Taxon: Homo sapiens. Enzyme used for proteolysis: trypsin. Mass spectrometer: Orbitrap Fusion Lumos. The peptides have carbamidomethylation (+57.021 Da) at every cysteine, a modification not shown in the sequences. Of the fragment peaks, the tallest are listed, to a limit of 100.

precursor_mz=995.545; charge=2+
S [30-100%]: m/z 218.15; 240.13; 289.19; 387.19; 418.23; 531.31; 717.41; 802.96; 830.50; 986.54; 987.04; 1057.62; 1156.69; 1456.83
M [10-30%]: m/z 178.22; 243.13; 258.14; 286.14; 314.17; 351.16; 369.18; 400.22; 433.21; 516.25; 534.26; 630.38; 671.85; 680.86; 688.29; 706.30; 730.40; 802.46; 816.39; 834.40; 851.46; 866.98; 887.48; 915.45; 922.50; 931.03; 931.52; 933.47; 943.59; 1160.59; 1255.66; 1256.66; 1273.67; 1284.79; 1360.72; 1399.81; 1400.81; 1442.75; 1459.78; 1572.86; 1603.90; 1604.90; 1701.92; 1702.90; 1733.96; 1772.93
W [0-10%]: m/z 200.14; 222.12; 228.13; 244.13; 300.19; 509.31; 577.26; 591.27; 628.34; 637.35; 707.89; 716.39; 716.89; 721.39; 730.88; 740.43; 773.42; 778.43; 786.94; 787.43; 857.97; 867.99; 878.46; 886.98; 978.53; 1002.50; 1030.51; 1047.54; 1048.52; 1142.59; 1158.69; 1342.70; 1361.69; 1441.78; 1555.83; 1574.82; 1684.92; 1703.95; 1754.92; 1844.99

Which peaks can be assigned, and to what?
y2 +AK = 218.15 | y3 +A = 289.19 | y4 +E = 418.23 | y5 +L = 531.31 | y6 +V = 630.38 | y7 +S = 717.41 | y8 +L = 830.50 | y9 +L = 943.59 | y10 +N = 1057.62 | y11 +V = 1156.69 | y12 +K = 1284.79 | y13 +D = 1399.81 | y14 +G = 1456.83 | y15 +F = 1603.90 | y15²⁺ = 802.46 | y16²⁺ +E = 866.98 | y17²⁺ +K = 931.03 | b2 +EK = 258.14 | b3 +E = 387.19 | b4 +F = 534.26 | b5 +G = 591.27 | b6 +D = 706.30 | b7 +K = 834.40 | b8 +V = 933.47 | b10 +NL = 1160.59 | b11 +L = 1273.67 | b11²⁺ = 637.35 | b12 +S = 1360.72 | b12²⁺ = 680.86 | b13 +V = 1459.78 | b13²⁺ = 730.40 | b14 +L = 1572.86 | b14²⁺ = 786.94 | b15 +E = 1701.92 | b15²⁺ = 851.46 | b16 +A = 1772.93 | b16²⁺ = 886.98 | b17²⁺ +A = 922.50 | y2-H2O = 200.14 | y4-H2O = 400.22 | y16-H2O²⁺ = 857.97 | b2-H2O = 240.13 | b3-H2O = 369.18 | b4-H2O = 516.25 | b6-H2O = 688.29 | b7-H2O = 816.39 | b8-H2O = 915.45 | b10-H2O = 1142.59 | b11-H2O = 1255.66 | b11-NH3 = 1256.66 | b11-H2O²⁺ = 628.34 | b12-H2O = 1342.70 | b12-H2O²⁺ = 671.85 | b13-H2O = 1441.78 | b13-NH3 = 1442.75 | b13-H2O²⁺ = 721.39 | b14-NH3 = 1555.83 | b14-NH3²⁺ = 778.43 | b16-H2O = 1754.92 | b16-NH3²⁺ = 878.46 | prec-H2O²⁺ = 986.54 | prec-NH3²⁺ = 987.04 | internal NL = 228.13 | internal LE = 243.13 | internal DK = 244.13 | internal LSV = 300.19 | internal LEA = 314.17 | b14²⁺+i = 787.43 | y15²⁺+i = 802.96 | b16²⁺+i = 887.48 | y17²⁺+i = 931.52 | y13+i = 1400.81 | y15+i = 1604.90

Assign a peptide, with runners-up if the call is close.
EKEFGDKVNLLSVLEAAK, probability 0.99

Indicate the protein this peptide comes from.
Peroxiredoxin-like 2A (PRXL2A, Q9BRX8), residues 200 to 217.

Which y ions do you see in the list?
y2, y3, y4, y5, y6, y7, y8, y9, y10, y11, y12, y13, y14, y15, y16 and y17.

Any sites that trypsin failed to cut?
2, on the C-terminal side of K2 and K7.

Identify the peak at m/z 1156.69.
The peak at m/z 1156.69 belongs to y11, i.e. the last 11 residues (VNLLSVLEAAK), charge 1+.